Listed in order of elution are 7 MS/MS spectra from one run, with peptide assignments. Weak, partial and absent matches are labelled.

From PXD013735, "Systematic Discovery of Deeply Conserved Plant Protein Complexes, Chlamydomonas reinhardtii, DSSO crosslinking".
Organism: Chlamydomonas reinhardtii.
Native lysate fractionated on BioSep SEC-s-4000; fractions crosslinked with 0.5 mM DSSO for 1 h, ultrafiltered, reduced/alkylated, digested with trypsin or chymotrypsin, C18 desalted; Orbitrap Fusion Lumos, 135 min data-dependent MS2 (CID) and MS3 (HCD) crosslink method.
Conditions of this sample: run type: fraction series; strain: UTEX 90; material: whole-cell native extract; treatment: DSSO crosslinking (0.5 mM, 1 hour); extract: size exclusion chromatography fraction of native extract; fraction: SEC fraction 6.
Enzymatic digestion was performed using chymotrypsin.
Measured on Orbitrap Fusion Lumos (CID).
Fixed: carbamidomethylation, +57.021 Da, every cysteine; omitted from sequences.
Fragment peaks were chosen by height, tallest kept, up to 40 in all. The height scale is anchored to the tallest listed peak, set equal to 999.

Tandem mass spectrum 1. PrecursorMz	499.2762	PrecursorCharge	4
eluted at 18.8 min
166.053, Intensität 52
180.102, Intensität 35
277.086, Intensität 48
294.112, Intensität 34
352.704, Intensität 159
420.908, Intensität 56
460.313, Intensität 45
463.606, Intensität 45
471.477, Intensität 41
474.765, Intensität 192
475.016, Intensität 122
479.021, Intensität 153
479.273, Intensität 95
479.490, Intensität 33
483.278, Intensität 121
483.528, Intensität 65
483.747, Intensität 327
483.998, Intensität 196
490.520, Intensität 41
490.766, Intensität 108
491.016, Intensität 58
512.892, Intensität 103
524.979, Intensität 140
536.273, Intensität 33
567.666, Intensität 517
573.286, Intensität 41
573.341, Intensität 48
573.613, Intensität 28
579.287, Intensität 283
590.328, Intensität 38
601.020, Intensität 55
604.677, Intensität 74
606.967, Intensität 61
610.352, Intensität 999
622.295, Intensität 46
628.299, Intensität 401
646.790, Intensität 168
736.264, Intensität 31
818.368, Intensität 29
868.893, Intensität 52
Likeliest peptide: KAKGKITPEINAHLAQQM(ox) (confidence 0.40)
Peak annotations:
166.053, Intensität 52 (y1)
180.102, Intensität 35 (?)
277.086, Intensität 48 (y2-NH3)
294.112, Intensität 34 (y2)
352.704, Intensität 159 (?)
420.908, Intensität 56 (?)
460.313, Intensität 45 (?)
463.606, Intensität 45 (b13^3+)
471.477, Intensität 41 (?)
474.765, Intensität 192 (?)
475.016, Intensität 122 (?)
479.021, Intensität 153 (?)
479.273, Intensität 95 (?)
479.490, Intensität 33 (?)
483.278, Intensität 121 (precursor-CH4SO^4+)
483.528, Intensität 65 (precursor-CH4SO^4+ 13C)
483.747, Intensität 327 (?)
483.998, Intensität 196 (?)
490.520, Intensität 41 (?)
490.766, Intensität 108 (?)
491.016, Intensität 58 (?)
512.892, Intensität 103 (?)
524.979, Intensität 140 (b15^3+)
536.273, Intensität 33 (?)
567.666, Intensität 517 (b16^3+)
573.286, Intensität 41 (?)
573.341, Intensität 48 (?)
573.613, Intensität 28 (?)
579.287, Intensität 283 (?)
590.328, Intensität 38 (?)
601.020, Intensität 55 (?)
604.677, Intensität 74 (?)
606.967, Intensität 61 (?)
610.352, Intensität 999 (b17^3+)
622.295, Intensität 46 (?)
628.299, Intensität 401 (?)
646.790, Intensität 168 (?)
736.264, Intensität 31 (?)
818.368, Intensität 29 (?)
868.893, Intensität 52 (?)

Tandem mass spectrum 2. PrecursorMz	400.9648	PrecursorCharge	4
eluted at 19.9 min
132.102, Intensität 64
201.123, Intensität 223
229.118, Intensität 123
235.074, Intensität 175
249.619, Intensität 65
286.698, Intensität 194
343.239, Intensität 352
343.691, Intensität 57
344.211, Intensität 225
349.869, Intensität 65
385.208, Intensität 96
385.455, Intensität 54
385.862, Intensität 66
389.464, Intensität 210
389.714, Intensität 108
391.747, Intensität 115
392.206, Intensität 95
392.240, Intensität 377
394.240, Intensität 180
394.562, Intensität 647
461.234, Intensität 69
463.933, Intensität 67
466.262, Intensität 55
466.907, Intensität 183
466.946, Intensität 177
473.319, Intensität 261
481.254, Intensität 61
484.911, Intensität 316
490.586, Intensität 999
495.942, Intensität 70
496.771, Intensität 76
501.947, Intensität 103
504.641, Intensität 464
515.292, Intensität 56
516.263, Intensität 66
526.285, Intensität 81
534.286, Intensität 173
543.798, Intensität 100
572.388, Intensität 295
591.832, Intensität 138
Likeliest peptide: no confident match

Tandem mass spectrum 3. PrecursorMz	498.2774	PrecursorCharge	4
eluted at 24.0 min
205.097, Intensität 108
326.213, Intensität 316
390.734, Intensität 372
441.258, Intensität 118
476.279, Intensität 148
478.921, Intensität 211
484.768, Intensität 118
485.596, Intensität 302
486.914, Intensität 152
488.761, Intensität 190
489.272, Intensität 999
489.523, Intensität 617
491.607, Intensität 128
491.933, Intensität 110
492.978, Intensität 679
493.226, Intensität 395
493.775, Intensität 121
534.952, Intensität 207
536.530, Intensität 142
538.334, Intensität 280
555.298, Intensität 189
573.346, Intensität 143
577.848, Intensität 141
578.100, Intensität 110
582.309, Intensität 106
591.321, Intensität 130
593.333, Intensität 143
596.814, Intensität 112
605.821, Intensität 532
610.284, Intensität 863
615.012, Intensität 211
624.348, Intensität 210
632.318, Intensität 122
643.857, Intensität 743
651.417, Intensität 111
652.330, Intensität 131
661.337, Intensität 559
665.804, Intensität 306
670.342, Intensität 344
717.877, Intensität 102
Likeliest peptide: VKAAPALETVKVTSEM(ox)KAT (confidence 0.90)
Calculated mass: 1989.0816 Da; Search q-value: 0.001; From protein: 60S ribosomal protein L13 (CHLRE_14g630100v5, A8IUV7)
Peak annotations:
205.097, Intensität 108 (?)
326.213, Intensität 316 (b7^2+)
390.734, Intensität 372 (b8^2+)
441.258, Intensität 118 (b9^2+)
476.279, Intensität 148 (?)
478.921, Intensität 211 (?)
484.768, Intensität 118 (?)
485.596, Intensität 302 (?)
486.914, Intensität 152 (?)
488.761, Intensität 190 (?)
489.272, Intensität 999 (?)
489.523, Intensität 617 (?)
491.607, Intensität 128 (?)
491.933, Intensität 110 (?)
492.978, Intensität 679 (?)
493.226, Intensität 395 (?)
493.775, Intensität 121 (precursor-H2O^4+)
534.952, Intensität 207 (?)
536.530, Intensität 142 (?)
538.334, Intensität 280 (b6)
555.298, Intensität 189 (y10^2+)
573.346, Intensität 143 (?)
577.848, Intensität 141 (?)
578.100, Intensität 110 (?)
582.309, Intensität 106 (?)
591.321, Intensität 130 (?)
593.333, Intensität 143 (?)
596.814, Intensität 112 (y11-H2O^2+)
605.821, Intensität 532 (y11^2+)
610.284, Intensität 863 (?)
615.012, Intensität 211 (?)
624.348, Intensität 210 (b18^3+)
632.318, Intensität 122 (?)
643.857, Intensität 743 (?)
651.417, Intensität 111 (b7)
652.330, Intensität 131 (?)
661.337, Intensität 559 (y12-H2O^2+)
665.804, Intensität 306 (?)
670.342, Intensität 344 (y12^2+)
717.877, Intensität 102 (y13-H2O^2+)

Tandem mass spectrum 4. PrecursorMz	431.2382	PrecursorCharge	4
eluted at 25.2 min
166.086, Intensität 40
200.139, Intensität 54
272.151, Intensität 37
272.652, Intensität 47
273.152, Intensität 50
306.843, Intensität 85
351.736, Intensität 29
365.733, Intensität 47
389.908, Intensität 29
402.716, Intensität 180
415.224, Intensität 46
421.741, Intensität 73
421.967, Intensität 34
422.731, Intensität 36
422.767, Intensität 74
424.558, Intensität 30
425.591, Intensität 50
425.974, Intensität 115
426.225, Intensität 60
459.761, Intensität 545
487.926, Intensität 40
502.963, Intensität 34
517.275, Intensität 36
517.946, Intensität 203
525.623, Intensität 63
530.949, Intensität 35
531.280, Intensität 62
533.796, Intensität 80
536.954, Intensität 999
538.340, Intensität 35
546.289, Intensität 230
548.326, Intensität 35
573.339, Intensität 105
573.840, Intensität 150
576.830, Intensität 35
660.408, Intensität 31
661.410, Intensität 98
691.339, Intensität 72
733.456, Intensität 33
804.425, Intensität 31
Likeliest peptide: IGLKNYDPQKDKRF (confidence 0.90)
Calculated mass: 1720.9261 Da; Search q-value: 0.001
Peak annotations:
166.086, Intensität 40 (y1)
200.139, Intensität 54 (?)
272.151, Intensität 37 (?)
272.652, Intensität 47 (?)
273.152, Intensität 50 (?)
306.843, Intensität 85 (y7^3+)
351.736, Intensität 29 (?)
365.733, Intensität 47 (?)
389.908, Intensität 29 (?)
402.716, Intensität 180 (b7^2+)
415.224, Intensität 46 (?)
421.741, Intensität 73 (?)
421.967, Intensität 34 (?)
422.731, Intensität 36 (?)
422.767, Intensität 74 (?)
424.558, Intensität 30 (?)
425.591, Intensität 50 (?)
425.974, Intensität 115 (?)
426.225, Intensität 60 (?)
459.761, Intensität 545 (y7^2+)
487.926, Intensität 40 (?)
502.963, Intensität 34 (?)
517.275, Intensität 36 (y8^2+)
517.946, Intensität 203 (y12^3+)
525.623, Intensität 63 (?)
530.949, Intensität 35 (?)
531.280, Intensität 62 (?)
533.796, Intensität 80 (?)
536.954, Intensität 999 (y13^3+)
538.340, Intensität 35 (?)
546.289, Intensität 230 (?)
548.326, Intensität 35 (?)
573.339, Intensität 105 (?)
573.840, Intensität 150 (?)
576.830, Intensität 35 (?)
660.408, Intensität 31 (?)
661.410, Intensität 98 (?)
691.339, Intensität 72 (?)
733.456, Intensität 33 (?)
804.425, Intensität 31 (b7)

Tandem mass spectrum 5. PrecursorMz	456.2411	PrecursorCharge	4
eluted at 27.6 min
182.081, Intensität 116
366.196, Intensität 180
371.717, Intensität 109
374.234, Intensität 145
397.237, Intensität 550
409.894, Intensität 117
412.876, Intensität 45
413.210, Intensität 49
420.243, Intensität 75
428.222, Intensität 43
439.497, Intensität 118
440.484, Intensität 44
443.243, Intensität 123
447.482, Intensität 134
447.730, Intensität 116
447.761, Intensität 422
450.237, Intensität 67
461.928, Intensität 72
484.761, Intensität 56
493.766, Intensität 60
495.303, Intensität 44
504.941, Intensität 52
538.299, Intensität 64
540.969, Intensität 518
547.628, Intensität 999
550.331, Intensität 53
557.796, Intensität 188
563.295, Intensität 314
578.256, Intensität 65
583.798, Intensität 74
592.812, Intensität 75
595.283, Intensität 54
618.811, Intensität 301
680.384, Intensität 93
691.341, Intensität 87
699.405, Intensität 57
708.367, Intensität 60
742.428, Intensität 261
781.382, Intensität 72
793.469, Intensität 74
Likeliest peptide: RKEAETAVTQLREQY (confidence 0.99)
Calculated mass: 1820.9381 Da; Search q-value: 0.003; From protein: Uncharacterized protein (CHLRE_06g278255v5, A0A2K3DPC8)
Peak annotations:
182.081, Intensität 116 (y1)
366.196, Intensität 180 (?)
371.717, Intensität 109 (?)
374.234, Intensität 145 (?)
397.237, Intensität 550 (?)
409.894, Intensität 117 (b11^3+)
412.876, Intensität 45 (?)
413.210, Intensität 49 (?)
420.243, Intensität 75 (?)
428.222, Intensität 43 (?)
439.497, Intensität 118 (?)
440.484, Intensität 44 (?)
443.243, Intensität 123 (b8^2+)
447.482, Intensität 134 (?)
447.730, Intensität 116 (?)
447.761, Intensität 422 (?)
450.237, Intensität 67 (?)
461.928, Intensität 72 (b12^3+)
484.761, Intensität 56 (b9-H2O^2+)
493.766, Intensität 60 (b9^2+)
495.303, Intensität 44 (?)
504.941, Intensität 52 (b13^3+)
538.299, Intensität 64 (?)
540.969, Intensität 518 (?)
547.628, Intensität 999 (b14^3+)
550.331, Intensität 53 (?)
557.796, Intensität 188 (b10^2+)
563.295, Intensität 314 (?)
578.256, Intensität 65 (y4-NH3)
583.798, Intensität 74 (?)
592.812, Intensität 75 (?)
595.283, Intensität 54 (y4)
618.811, Intensität 301 (?)
680.384, Intensität 93 (?)
691.341, Intensität 87 (y5-NH3)
699.405, Intensität 57 (?)
708.367, Intensität 60 (y5)
742.428, Intensität 261 (?)
781.382, Intensität 72 (?)
793.469, Intensität 74 (?)

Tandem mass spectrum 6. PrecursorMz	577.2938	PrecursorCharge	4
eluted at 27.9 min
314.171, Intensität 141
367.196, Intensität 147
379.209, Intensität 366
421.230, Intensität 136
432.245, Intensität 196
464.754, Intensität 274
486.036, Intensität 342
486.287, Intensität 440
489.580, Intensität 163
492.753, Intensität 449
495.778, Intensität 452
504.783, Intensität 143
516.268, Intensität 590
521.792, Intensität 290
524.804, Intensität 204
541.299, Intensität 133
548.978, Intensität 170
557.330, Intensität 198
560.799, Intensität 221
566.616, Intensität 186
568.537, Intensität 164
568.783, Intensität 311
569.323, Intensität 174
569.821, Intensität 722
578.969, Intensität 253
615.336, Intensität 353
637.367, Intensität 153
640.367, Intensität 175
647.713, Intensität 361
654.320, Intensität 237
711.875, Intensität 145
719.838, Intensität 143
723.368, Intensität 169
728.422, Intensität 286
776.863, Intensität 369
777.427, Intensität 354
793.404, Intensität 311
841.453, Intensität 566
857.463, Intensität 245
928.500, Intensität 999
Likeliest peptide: EKVNALVNMNTSHTKDVSRY (confidence 0.60)
Peak annotations:
314.171, Intensität 141 (?)
367.196, Intensität 147 (?)
379.209, Intensität 366 (?)
421.230, Intensität 136 (?)
432.245, Intensität 196 (?)
464.754, Intensität 274 (?)
486.036, Intensität 342 (?)
486.287, Intensität 440 (?)
489.580, Intensität 163 (?)
492.753, Intensität 449 (?)
495.778, Intensität 452 (?)
504.783, Intensität 143 (?)
516.268, Intensität 590 (?)
521.792, Intensität 290 (?)
524.804, Intensität 204 (?)
541.299, Intensität 133 (?)
548.978, Intensität 170 (?)
557.330, Intensität 198 (?)
560.799, Intensität 221 (?)
566.616, Intensität 186 (?)
568.537, Intensität 164 (?)
568.783, Intensität 311 (?)
569.323, Intensität 174 (?)
569.821, Intensität 722 (?)
578.969, Intensität 253 (?)
615.336, Intensität 353 (?)
637.367, Intensität 153 (b6-H2O)
640.367, Intensität 175 (?)
647.713, Intensität 361 (?)
654.320, Intensität 237 (y11^2+)
711.875, Intensität 145 (?)
719.838, Intensität 143 (y12^2+)
723.368, Intensität 169 (?)
728.422, Intensität 286 (?)
776.863, Intensität 369 (y13^2+)
777.427, Intensität 354 (?)
793.404, Intensität 311 (?)
841.453, Intensität 566 (?)
857.463, Intensität 245 (?)
928.500, Intensität 999 (?)

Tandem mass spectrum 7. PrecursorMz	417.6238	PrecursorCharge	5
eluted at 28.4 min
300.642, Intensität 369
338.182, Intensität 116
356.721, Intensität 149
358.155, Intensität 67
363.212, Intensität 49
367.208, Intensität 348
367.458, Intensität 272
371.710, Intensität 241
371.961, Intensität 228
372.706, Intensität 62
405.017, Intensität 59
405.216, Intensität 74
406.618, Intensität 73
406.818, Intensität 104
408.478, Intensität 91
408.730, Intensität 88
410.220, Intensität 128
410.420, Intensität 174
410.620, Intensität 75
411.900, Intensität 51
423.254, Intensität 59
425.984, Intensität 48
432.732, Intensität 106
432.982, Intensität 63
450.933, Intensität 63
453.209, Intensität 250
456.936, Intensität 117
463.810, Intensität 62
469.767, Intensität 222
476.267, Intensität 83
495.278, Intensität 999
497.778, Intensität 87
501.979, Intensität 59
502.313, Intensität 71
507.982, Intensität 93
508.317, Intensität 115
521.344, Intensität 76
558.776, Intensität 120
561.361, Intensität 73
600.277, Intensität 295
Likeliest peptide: GQKLAKQAAKAATTDFDRY with an M+1 precursor (confidence 0.80)
Peak annotations:
300.642, Intensität 369 (y4^2+)
338.182, Intensität 116 (y2)
356.721, Intensität 149 (?)
358.155, Intensität 67 (y5^2+)
363.212, Intensität 49 (?)
367.208, Intensität 348 (?)
367.458, Intensität 272 (?)
371.710, Intensität 241 (?)
371.961, Intensität 228 (?)
372.706, Intensität 62 (?)
405.017, Intensität 59 (?)
405.216, Intensität 74 (?)
406.618, Intensität 73 (?)
406.818, Intensität 104 (?)
408.478, Intensität 91 (?)
408.730, Intensität 88 (?)
410.220, Intensität 128 (?)
410.420, Intensität 174 (?)
410.620, Intensität 75 (?)
411.900, Intensität 51 (?)
423.254, Intensität 59 (b13^3+)
425.984, Intensität 48 (?)
432.732, Intensität 106 (?)
432.982, Intensität 63 (?)
450.933, Intensität 63 (?)
453.209, Intensität 250 (y3)
456.936, Intensität 117 (b14^3+)
463.810, Intensität 62 (?)
469.767, Intensität 222 (?)
476.267, Intensität 83 (?)
495.278, Intensität 999 (b15^3+)
497.778, Intensität 87 (?)
501.979, Intensität 59 (?)
502.313, Intensität 71 (?)
507.982, Intensität 93 (?)
508.317, Intensität 115 (?)
521.344, Intensität 76 (?)
558.776, Intensität 120 (?)
561.361, Intensität 73 (?)
600.277, Intensität 295 (y4)